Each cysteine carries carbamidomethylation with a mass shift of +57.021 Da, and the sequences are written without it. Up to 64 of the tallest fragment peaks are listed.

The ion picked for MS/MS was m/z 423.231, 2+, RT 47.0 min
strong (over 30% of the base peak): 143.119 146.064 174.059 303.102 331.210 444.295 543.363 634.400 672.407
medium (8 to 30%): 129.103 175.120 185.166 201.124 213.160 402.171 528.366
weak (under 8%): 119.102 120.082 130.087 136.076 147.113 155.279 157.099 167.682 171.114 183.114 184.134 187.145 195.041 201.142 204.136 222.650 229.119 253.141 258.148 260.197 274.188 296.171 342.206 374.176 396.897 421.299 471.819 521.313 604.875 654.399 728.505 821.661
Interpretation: [Acetyl]-MEVLGVR
Conf.: 0.99
Alternatives: n/a
Chemical formula: C36H64N10O11S; Protein: Interferon-inducible protein AIM2 (AIM2, O14862); Protein positions: 291-297; Organism: Homo sapiens; Residues whose order the peaks leave open: none
Labelled peaks: 129.103 [int(GV-CO)]; 143.119 [int(LG-CO)]; 146.064 [a1]; 157.099 [int(GV)]; 171.114 [int(LG)]; 174.059 [b1]; 175.120 [y1]; 185.166 [int(VL-CO)]; 201.124 [int(EV-CO)]; 213.160 [int(VL)]; 222.650 [y4^2]; 229.119 [int(EV)]; 274.188 [y2]; 303.102 [b2]; 331.210 [y3]; 342.206 [int(EVL)]; 374.176 [a3]; 402.171 [b3]; 444.295 [y4]; 543.363 [y5]; 654.399 [y6-H2O]; 672.407 [y6]

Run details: Species: Homo sapiens. The proteins had been digested by trypsin. Method used for fragmentation: HCD.